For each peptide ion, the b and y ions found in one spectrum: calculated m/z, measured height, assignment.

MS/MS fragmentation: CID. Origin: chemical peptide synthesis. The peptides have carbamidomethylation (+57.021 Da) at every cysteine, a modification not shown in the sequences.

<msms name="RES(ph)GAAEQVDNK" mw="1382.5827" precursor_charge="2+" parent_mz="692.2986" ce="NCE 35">
<mz_values>261.156 286.151 376.183 453.149 475.251 504.711 510.171 562.224 581.208 603.310 614.248 652.245 732.352 781.288 803.389 874.427 909.346 931.448 1008.415 1098.446 1123.442 1237.484</mz_values>
<intensity_values>879 330 260 30 190 90 10 50 230 390 200 999 160 480 200 10 270 729 440 220 899 160</intensity_values>
<assignment>"y2" "b2" "y3" "b3" "y4" "b9^2+" "b4" "b10^2+" "b5" "y5" "y11^2+" "b6" "y6" "b7" "y7" "y8" "b8" "y9" "b9" "y10" "b10" "b11"</assignment>
</msms>

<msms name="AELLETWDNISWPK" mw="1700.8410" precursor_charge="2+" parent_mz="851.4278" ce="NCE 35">
<mz_values>244.166 314.171 427.255 430.245 517.277 523.259 556.298 573.783 630.361 638.304 657.345 694.846 744.404 751.388 815.909 843.425 859.431 958.452 1045.510 1072.495 1146.558 1185.579 1272.611 1275.600 1388.684 1458.690 1555.743</mz_values>
<intensity_values>166 146 146 541 333 21 229 479 104 42 187 104 250 666 270 562 333 104 458 104 624 312 645 270 104 999 62</intensity_values>
<assignment>"y2" "b3" "b4" "y3" "y4" "y8^2+" "b5" "y9^2+" "y5" "y10^2+" "b6" "y11^2+" "y6" "y12^2+" "y13^2+" "b7" "y7" "b8" "y8" "b9" "y9" "b10" "b11" "y10" "y11" "b12" "b13"</assignment>
</msms>

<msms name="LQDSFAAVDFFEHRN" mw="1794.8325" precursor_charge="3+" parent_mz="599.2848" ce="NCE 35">
<mz_values>242.150 357.177 425.204 426.221 482.717 532.251 555.263 567.770 591.277 676.823 702.332 720.339 777.852 841.882 849.400 964.427</mz_values>
<intensity_values>77 22 22 11 11 33 44 22 11 44 11 88 999 132 22 11</intensity_values>
<assignment>"b2" "b3" "y6^2+" "y3" "y7^2+" "y8^2+" "y4" "y9^2+" "b5" "y11^2+" "y5" "y12^2+" "y13^2+" "y14^2+" "y6" "y7"</assignment>
</msms>

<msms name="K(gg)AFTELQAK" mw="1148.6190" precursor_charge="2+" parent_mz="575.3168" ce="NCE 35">
<mz_values>218.150 314.182 345.195 346.208 454.248 459.293 461.251 466.745 502.264 562.298 588.335 689.383 691.341 804.425 836.451 907.488 932.484 1003.521</mz_values>
<intensity_values>70 330 10 70 20 200 360 30 20 70 100 400 150 70 999 100 110 100</intensity_values>
<assignment>"y2" "b2" "y6^2+" "y3" "y8^2+" "y4" "b3" "b7^2+" "b8^2+" "b4" "y5" "y6" "b5" "b6" "y7" "y8" "b7" "b8"</assignment>
</msms>